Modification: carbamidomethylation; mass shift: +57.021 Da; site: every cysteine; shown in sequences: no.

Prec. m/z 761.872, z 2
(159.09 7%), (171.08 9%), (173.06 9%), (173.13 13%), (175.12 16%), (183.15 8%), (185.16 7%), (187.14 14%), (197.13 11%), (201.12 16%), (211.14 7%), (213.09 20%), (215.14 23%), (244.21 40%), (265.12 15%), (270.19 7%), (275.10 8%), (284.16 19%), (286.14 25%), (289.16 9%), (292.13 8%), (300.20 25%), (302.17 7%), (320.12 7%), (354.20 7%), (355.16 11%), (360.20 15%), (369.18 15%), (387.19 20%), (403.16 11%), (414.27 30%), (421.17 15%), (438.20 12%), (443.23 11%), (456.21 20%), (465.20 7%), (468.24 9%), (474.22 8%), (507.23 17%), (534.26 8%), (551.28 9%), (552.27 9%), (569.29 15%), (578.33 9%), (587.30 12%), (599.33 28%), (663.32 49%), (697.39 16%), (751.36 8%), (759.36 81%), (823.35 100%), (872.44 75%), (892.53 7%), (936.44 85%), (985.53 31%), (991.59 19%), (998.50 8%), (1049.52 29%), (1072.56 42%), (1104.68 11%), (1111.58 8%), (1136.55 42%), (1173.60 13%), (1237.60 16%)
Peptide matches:
#1 GDLTSLLCGVM[Oxidation]ANR	high
Elemental formula: C61H107N19O22S2; Intensity explained: 70%; From protein: Uncharacterized protein (EHI_188820, C4M2U9); Residues: 506-519; Species: Entamoeba histolytica; Precursor neutral mass: 1521.729 Da; Residues whose order the peaks leave open: G1-D2, G9-V10
Annotation:
- b2, 173.06
- SL-CO internal, 173.13
- y1, 175.12
- LT-CO internal, 187.14
- LT-H2O internal, 197.13
- SL internal, 201.12
- LT internal, 215.14
- LTS-H2O internal, 284.16
- b3, 286.14
- y2, 289.16
- LTS internal, 302.17
- y3, 360.20
- b4-H2O, 369.18
- b4, 387.19
- y4-CH4SO, 443.23
- b5-H2O, 456.21
- b5, 474.22
- y4, 507.23
- b6-H2O, 569.29
- b6, 587.30
- y6-CH4SO, 599.33
- y6, 663.32
- y7-CH4SO, 759.36
- y7, 823.35
- y8-CH4SO, 872.44
- y8, 936.44
- y9-CH4SO, 985.53
- b10-H2O, 998.50
- y9, 1049.52
- y10-CH4SO, 1072.56
- y10, 1136.55
- y11-CH4SO, 1173.60
- y11, 1237.60

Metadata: The biological material was derived from Entamoeba histolytica HM-1:IMSS. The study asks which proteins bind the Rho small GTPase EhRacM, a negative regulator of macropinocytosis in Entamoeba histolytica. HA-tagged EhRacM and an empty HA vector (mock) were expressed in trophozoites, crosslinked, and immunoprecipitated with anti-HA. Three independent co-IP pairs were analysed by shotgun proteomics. The sample: strain: HM-1:IMSS; material: trophozoites; genotype: HA-EhRacM overexpression; treatment: DSP crosslinking; medium: BIS medium; extract: anti-HA co-immunoprecipitation eluate. Digestion: trypsin. The measurements were made on Orbitrap Fusion Lumos.